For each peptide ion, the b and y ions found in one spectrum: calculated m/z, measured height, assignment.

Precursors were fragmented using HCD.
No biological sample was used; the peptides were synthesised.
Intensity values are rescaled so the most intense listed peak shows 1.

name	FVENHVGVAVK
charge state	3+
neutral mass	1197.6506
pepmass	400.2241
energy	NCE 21
147.11 0.09 [y1]
246.18 0.03 [y2]
247.14 0.16 [b2]
314.15 0.04 [b5^2+]
317.22 0.03 [y3]
355.22 0.09 [y7^2+]
363.68 0.02 [b6^2+]
412.24 0.13 [y8^2+]
473.31 0.21 [y5]
476.76 1.00 [y9^2+]
526.30 0.70 [y10^2+]
572.38 0.07 [y6]
627.29 0.04 [b5]
709.44 0.03 [y7]
823.48 0.01 [y8]
953.48 0.02 [b9]

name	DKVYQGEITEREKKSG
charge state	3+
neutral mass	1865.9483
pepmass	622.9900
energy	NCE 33
163.07 0.11 [y2]
244.13 0.48 [b2]
291.17 0.18 [y3]
343.20 0.43 [b3]
352.71 0.02 [y6^2+]
419.26 0.05 [y4]
467.75 0.02 [y8^2+]
506.26 0.06 [b4]
524.29 0.06 [y9^2+]
548.30 0.02 [y5]
582.28 0.03 [b10^2+]
617.33 0.50 [y11^2+]
681.35 0.22 [y12^2+]
762.89 1.00 [y13^2+]
788.90 0.05 [b13^2+]
812.42 0.59 [y14^2+]
820.38 0.02 [b7]
833.45 0.04 [y7]
852.95 0.04 [b14^2+]
934.50 0.10 [y8]
1047.58 0.06 [y9]
1233.64 0.08 [y11]
1361.70 0.02 [y12]

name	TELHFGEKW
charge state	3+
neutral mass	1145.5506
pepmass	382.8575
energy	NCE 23
205.10 0.13 [y1]
231.10 0.19 [b2]
241.12 0.03 [b4^2+]
333.19 0.04 [y2]
333.67 0.07 [y5^2+]
343.17 0.01 [b6^2+]
402.20 0.25 [y6^2+]
458.74 1.00 [y7^2+]
462.23 0.04 [y3]
471.74 0.01 [b8^2+]
481.24 0.08 [b4]
519.26 0.12 [y4]
523.26 0.68 [y8^2+]
666.32 0.26 [y5]
803.38 0.04 [y6]
814.37 0.01 [b7]

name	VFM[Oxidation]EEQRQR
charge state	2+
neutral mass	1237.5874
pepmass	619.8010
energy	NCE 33
175.12 1.00 [y1]
247.14 0.69 [b2]
294.17 0.71 [y4^2+]
303.18 0.35 [y2]
358.69 0.79 [y5^2+]
394.18 0.13 [b3]
423.21 0.38 [y6^2+]
496.73 0.15 [y7^2+]
587.34 0.35 [y4]
716.38 0.12 [y5]
1064.48 0.18 [b8]

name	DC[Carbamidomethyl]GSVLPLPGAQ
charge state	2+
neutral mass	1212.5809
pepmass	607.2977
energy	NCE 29
147.08 0.35 [y1]
218.11 0.07 [y2]
275.14 0.02 [y3]
276.06 0.06 [b2]
333.09 0.02 [b3]
372.19 1.00 [y4]
420.12 0.04 [b4]
485.27 0.04 [y5]
519.19 0.07 [b5]
582.32 0.21 [y6]
632.27 0.14 [b6]
695.41 0.10 [y7]
729.32 0.06 [b7]
842.41 0.08 [b8]
1067.52 0.02 [b11]

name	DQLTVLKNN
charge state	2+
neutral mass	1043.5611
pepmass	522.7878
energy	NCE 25
133.06 0.26 [y1]
244.09 1.00 [b2]
247.10 0.05 [y2]
357.18 0.26 [b3]
375.20 0.18 [y3]
401.25 0.02 [y7^2+]
456.76 0.03 [b8^2+]
458.22 0.13 [b4]
465.27 0.01 [y8^2+]
488.28 0.24 [y4]
557.29 0.04 [b5]
587.35 0.19 [y5]
670.38 0.07 [b6]
688.40 0.46 [y6]
798.47 0.02 [b7]
801.48 0.38 [y7]
912.51 0.05 [b8]

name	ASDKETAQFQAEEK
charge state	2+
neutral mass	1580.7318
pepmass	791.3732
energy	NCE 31
147.11 0.23 [y1]
159.08 0.03 [b2]
274.10 0.03 [b3]
276.16 0.35 [y2]
402.20 0.19 [b4]
405.20 0.16 [y3]
476.24 0.45 [y4]
531.24 0.48 [b5]
553.76 0.03 [b10^2+]
589.28 0.06 [b11^2+]
604.29 0.26 [y5]
632.29 0.23 [b6]
654.83 0.42 [y11^2+]
703.33 0.19 [b7]
712.34 0.23 [y12^2+]
751.36 0.48 [y6]
755.85 0.19 [y13^2+]
831.38 0.19 [b8]
879.42 0.29 [y7]
950.46 0.61 [y8]
978.45 0.13 [b9]
1051.51 1.00 [y9]
1106.51 0.10 [b10]
1177.55 0.06 [b11]
1180.55 0.71 [y10]
1306.59 0.13 [b12]
1308.64 0.06 [y11]
1435.63 0.06 [b13]

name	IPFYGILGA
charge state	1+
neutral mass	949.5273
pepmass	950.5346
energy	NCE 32
211.14 0.26 [b2]
260.16 0.10 [y3]
358.21 0.26 [b3]
430.27 0.01 [y5]
521.28 0.13 [b4]
578.30 1.00 [b5]
593.33 0.04 [y6]
691.38 0.55 [b6]
804.47 0.08 [b7]
837.45 0.09 [y8]
861.49 0.02 [b8]